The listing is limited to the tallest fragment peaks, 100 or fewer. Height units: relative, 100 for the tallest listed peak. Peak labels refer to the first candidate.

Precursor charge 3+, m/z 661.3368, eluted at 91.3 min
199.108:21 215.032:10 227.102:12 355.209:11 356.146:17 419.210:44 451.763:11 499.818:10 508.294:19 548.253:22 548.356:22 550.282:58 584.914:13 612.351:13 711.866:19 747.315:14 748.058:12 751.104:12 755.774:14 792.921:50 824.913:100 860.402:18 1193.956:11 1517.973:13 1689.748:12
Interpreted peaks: 355.21 = y3-CH4SO; 356.15 = internal PEE; 419.21 = y3; 451.76 = y7 2+; 548.25 = y4; 550.28 = y13 3+; 612.35 = y5-CH4SO; 711.87 = y11 2+; 792.92 = y13-CH4SO 2+; 824.91 = y13 2+
Proposed peptide: LGYPEEVYELLKEPM[+15.9949]R 90%
Precursor error: +1.0 ppm | Intensity explained: 62% | Bond coverage: 5 of 15 | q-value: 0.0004 | Protein match: Cryptic catabolic NAD-specific glutamate dehydrogenase GudB (gudB, P50735) | Protein positions: 32-47 | Protein's organism: Bacillus subtilis | Neutral mass: 1980.989 Da

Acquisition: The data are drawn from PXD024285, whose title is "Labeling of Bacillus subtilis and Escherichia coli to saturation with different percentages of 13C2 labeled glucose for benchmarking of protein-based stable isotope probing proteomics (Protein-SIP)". Species in the dataset: Escherichia coli and Bacillus subtilis subsp. subtilis 6051-HGW. Sample conditions: strain: ATCC 6051; material: cells; medium: Bacillus minimal medium with glucose; treatment: glucose-2-13C labeling; dose: 0% 13C2 glucose (natural abundance). The protease here was trypsin. Instrument: Q Exactive Plus (fragmentation by HCD).